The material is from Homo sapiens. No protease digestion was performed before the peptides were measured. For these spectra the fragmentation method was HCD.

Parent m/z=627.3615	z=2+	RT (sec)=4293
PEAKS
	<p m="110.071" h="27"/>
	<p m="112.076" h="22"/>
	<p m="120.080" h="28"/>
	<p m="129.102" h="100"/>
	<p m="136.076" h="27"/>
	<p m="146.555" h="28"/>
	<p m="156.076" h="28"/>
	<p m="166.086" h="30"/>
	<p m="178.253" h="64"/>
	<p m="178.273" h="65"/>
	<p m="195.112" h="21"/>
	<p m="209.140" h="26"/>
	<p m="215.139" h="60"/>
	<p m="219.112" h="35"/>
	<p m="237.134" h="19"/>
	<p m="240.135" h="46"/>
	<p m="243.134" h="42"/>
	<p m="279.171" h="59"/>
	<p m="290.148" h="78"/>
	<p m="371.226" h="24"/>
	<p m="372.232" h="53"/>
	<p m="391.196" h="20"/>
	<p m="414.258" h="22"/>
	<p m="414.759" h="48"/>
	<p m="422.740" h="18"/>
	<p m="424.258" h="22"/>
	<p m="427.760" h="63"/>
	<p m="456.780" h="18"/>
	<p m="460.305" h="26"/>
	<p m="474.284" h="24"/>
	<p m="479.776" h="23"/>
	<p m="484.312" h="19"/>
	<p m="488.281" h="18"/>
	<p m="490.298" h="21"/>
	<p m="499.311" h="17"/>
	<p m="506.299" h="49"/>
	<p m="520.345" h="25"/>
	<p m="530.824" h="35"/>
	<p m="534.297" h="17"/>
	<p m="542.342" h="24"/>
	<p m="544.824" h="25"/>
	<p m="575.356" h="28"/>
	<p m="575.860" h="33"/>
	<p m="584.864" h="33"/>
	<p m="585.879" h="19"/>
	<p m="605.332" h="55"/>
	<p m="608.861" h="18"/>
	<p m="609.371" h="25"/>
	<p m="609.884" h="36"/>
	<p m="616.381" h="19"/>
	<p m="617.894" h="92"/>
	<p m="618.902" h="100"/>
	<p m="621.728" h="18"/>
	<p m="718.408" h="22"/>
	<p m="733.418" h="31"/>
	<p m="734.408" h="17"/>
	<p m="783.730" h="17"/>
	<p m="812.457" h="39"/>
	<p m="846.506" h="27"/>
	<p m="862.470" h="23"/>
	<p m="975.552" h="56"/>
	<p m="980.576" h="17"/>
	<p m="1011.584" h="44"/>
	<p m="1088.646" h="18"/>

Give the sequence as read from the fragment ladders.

With a charge of 2+, the precursor at m/z 627.3615 amounts to 1252.708 Da as a neutral molecule.

y series, reading in from the C-terminus, initial value water plus a proton (19.018):
y1 166.086: +147.068 = F
y2 279.171: +113.085 = L/I
y4 520.345: +241.174 = possibly K + L/I (order not shown)
y6 812.457: +292.112 = possibly E + Y (order not shown)
y8 1011.584: +199.127 = possibly A + K (order not shown)
Whole peptide (MH+) minus the last y ion: 242.13 = possibly E + L/I, or K + N (order not shown)

From a start of one proton (1.007), the b ions read from the N-terminal end:
b2 243.134: +242.127 = possibly E + L/I, or K + N (order not shown)
b3 371.226: +128.092 = K
b5 605.332: +234.106 = possibly A + Y, or F + S, or H + P (order not shown)
b7 862.470: +257.138 = possibly E + K, or R + T (order not shown)
b8 975.552: +113.082 = L/I
b9 1088.646: +113.094 = L/I
What is left from the last b ion to MH+ less water: 147.06 = F

The complement of y 812.457 lies 71.04 from b 371.226: A
The complement of y 812.457 lies 163.07 from b 605.332: Y
The complement of y 520.345 lies 129.05 from b 605.332: E
The complement of y 520.345 lies 128.09 from b 862.470: K

Putting the steps together: {242.127}KAYEKLLF. This is not a full sequence. Leu and Ile weigh the same, so both are written L.

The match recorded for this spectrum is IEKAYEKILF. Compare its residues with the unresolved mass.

The gap of 242.127 is IE, calculated 242.127.
Total: 1252.707 Da calculated, 1252.708 Da from the precursor.

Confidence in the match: 0.99
Identified fragments: 120.08: imm. F, 136.08: imm. Y, 166.09: y1, 215.14: a2, 243.13: b2, 279.17: y2, 371.23: b3, 424.26: b4-H2O, 484.31: internal-EKIL, 488.28: b8²⁺, 506.30: y8²⁺, 520.35: y4, 534.30: internal-YEKI, 544.82: b9²⁺, 605.33: b5, 812.46: y6, 862.47: b7, 975.55: b8, 1011.58: y8, 1088.65: b9